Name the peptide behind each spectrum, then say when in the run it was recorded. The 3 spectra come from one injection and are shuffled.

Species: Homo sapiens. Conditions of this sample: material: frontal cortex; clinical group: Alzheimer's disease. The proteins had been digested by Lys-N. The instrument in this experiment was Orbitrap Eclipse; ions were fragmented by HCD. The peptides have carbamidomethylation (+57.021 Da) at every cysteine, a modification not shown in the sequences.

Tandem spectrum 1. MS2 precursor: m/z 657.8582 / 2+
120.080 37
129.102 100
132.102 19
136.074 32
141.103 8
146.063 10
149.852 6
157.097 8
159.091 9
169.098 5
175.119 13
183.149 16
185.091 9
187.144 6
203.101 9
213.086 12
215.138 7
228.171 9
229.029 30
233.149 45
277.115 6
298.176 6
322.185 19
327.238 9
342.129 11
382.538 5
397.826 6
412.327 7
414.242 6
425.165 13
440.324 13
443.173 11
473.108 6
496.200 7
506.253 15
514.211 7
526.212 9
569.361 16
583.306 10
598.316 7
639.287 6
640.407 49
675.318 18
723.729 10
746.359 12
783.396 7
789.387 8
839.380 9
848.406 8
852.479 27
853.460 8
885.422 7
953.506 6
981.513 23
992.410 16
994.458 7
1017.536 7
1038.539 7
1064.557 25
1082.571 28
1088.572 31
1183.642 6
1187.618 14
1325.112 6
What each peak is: 132.10 = y1 +L, 233.15 = y2 +T, 675.32 = y6, 746.36 = y7 +A, 228.17 = b2 +KV, 327.24 = b3 +V, 440.32 = b4 +L, 569.36 = b5 +E, 640.41 = b6 +A, 852.48 = b8 +PD, 981.51 = b9 +E, 1082.57 = b10 +T, 215.14 = y2-H2O, 1064.56 = b10-H2O, 583.31 = b11-H2O++, 412.33 = a4, 342.13 = PDE internal, 443.17 = PDET internal
Best match: KVVLEAPDETTL
Match confidence: 99%
Other candidates: none
Retention time: 65.8 min

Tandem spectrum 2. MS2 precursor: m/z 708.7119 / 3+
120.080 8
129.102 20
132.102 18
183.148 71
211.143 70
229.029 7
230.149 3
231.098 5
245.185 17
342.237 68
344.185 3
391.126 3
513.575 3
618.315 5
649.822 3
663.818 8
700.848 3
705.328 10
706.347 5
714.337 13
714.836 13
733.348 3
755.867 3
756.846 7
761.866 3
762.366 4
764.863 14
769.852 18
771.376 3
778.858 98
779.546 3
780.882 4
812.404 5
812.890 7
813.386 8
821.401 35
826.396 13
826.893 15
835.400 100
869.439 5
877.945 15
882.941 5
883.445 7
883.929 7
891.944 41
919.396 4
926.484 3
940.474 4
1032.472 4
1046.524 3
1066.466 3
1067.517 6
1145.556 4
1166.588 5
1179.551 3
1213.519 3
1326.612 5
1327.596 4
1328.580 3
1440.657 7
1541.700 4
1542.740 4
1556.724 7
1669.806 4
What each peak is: 132.10 = y1 +I, 245.19 = y2 +L, 342.24 = y3 +P, 230.15 = b2 +KT, 1067.52 = b9, 1166.59 = b10 +V, 1326.61 = b11 +C, 663.82 = b11++, 714.34 = b12++ +T, 1556.72 = b13 +E, 778.86 = b13++, 1669.81 = b14 +L, 835.40 = b14++, 891.94 = b15++ +L, 940.47 = b16++ +P, 705.33 = b12-H2O++, 769.85 = b13-H2O++, 826.40 = b14-H2O++, 826.89 = b14-NH3++, 882.94 = b15-H2O++, 183.15 = LP-CO internal, 211.14 = LP internal, 231.10 = TE internal, 391.13 = CTE internal, 120.08 = imm F, 714.84 = b12++ isotope, 883.45 = b15-H2O++ isotope
Best match: KTNFFGTRDVCTELLPLI
Match confidence: 99%
Other candidates: none
Retention time: 101.3 min

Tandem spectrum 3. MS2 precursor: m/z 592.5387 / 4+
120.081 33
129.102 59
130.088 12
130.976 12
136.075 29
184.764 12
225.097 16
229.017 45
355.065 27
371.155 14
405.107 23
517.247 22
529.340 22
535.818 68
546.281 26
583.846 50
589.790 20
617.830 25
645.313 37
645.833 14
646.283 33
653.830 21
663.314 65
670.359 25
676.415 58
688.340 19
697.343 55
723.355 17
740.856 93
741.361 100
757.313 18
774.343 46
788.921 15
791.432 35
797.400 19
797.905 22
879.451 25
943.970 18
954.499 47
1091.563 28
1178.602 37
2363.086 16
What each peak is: 529.34 = y5, 676.42 = y6 +F, 791.43 = y7 +D, 954.50 = y8 +Y, 1091.56 = y9 +H, 546.28 = y9++, 1178.60 = y10 +S, 589.79 = y10++, 653.83 = y11++ +Q, 697.34 = y12++ +S, 740.86 = y13++ +S, 797.40 = y14++ +L, 517.25 = b4, 646.28 = b5 +E, 774.34 = b6 +Q, 645.31 = y11-NH3++, 688.34 = y12-H2O++, 757.31 = b6-NH3, 225.10 = SH internal, 405.11 = CDE internal, 120.08 = imm F, 136.08 = imm Y, 741.36 = y13++ isotope, 797.91 = y14++ isotope
Best match: KLCDEQLSSQSHYDFGLRAL
Match confidence: 99%
Other candidates: none
Retention time: 70.9 min